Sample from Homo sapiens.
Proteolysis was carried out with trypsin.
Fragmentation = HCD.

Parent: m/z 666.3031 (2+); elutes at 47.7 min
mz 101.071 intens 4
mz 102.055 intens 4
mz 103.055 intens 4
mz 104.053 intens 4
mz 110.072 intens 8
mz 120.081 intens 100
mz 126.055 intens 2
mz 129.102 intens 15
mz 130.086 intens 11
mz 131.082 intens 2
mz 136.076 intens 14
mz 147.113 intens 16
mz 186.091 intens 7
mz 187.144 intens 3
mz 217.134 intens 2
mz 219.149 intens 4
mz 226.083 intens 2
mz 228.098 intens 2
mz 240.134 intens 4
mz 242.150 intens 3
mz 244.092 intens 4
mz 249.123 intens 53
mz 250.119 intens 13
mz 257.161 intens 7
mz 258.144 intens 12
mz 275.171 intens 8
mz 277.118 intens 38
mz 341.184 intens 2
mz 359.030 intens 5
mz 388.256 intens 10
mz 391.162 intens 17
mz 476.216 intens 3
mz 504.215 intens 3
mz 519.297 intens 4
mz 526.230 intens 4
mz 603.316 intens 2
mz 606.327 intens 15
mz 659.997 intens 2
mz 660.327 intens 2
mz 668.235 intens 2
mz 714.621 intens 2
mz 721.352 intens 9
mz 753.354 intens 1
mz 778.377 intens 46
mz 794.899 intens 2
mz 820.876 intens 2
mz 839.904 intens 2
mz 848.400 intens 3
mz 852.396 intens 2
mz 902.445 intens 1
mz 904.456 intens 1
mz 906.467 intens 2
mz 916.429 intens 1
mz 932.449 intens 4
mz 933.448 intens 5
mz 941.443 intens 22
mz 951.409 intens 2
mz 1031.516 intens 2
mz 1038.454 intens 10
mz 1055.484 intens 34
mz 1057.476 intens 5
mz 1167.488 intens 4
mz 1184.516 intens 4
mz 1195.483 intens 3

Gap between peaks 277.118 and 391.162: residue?
The two peaks differ by 114.044; this matches asparagine (N), residue mass 114.043.

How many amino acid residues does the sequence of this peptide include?
11 residues.

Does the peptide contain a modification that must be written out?
No, nothing to report.

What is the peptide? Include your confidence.
FENYGDSMLQK, 0.99

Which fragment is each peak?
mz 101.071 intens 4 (Q immonium)
mz 102.055 intens 4 (E immonium)
mz 103.055 intens 4 (?)
mz 104.053 intens 4 (M immonium)
mz 110.072 intens 8 (?)
mz 120.081 intens 100 (F immonium)
mz 126.055 intens 2 (?)
mz 129.102 intens 15 (y1-H2O)
mz 130.086 intens 11 (y1-NH3)
mz 131.082 intens 2 (?)
mz 136.076 intens 14 (Y immonium)
mz 147.113 intens 16 (y1)
mz 186.091 intens 7 (?)
mz 187.144 intens 3 (?)
mz 217.134 intens 2 (?)
mz 219.149 intens 4 (?)
mz 226.083 intens 2 (EN-H2O internal)
mz 228.098 intens 2 (?)
mz 240.134 intens 4 (?)
mz 242.150 intens 3 (LQ internal)
mz 244.092 intens 4 (EN internal)
mz 249.123 intens 53 (a2)
mz 250.119 intens 13 (?)
mz 257.161 intens 7 (y2-H2O)
mz 258.144 intens 12 (y2-NH3)
mz 275.171 intens 8 (y2)
mz 277.118 intens 38 (b2)
mz 341.184 intens 2 (?)
mz 359.030 intens 5 (?)
mz 388.256 intens 10 (y3)
mz 391.162 intens 17 (b3)
mz 476.216 intens 3 (?)
mz 504.215 intens 3 (?)
mz 519.297 intens 4 (y4)
mz 526.230 intens 4 (?)
mz 603.316 intens 2 (?)
mz 606.327 intens 15 (y5)
mz 659.997 intens 2 (?)
mz 660.327 intens 2 (?)
mz 668.235 intens 2 (?)
mz 714.621 intens 2 (?)
mz 721.352 intens 9 (y6)
mz 753.354 intens 1 (?)
mz 778.377 intens 46 (y7)
mz 794.899 intens 2 (?)
mz 820.876 intens 2 (?)
mz 839.904 intens 2 (?)
mz 848.400 intens 3 (?)
mz 852.396 intens 2 (?)
mz 902.445 intens 1 (?)
mz 904.456 intens 1 (?)
mz 906.467 intens 2 (?)
mz 916.429 intens 1 (?)
mz 932.449 intens 4 (?)
mz 933.448 intens 5 (?)
mz 941.443 intens 22 (y8)
mz 951.409 intens 2 (?)
mz 1031.516 intens 2 (?)
mz 1038.454 intens 10 (y9-NH3)
mz 1055.484 intens 34 (y9)
mz 1057.476 intens 5 (?)
mz 1167.488 intens 4 (b10-H2O)
mz 1184.516 intens 4 (y10)
mz 1195.483 intens 3 (?)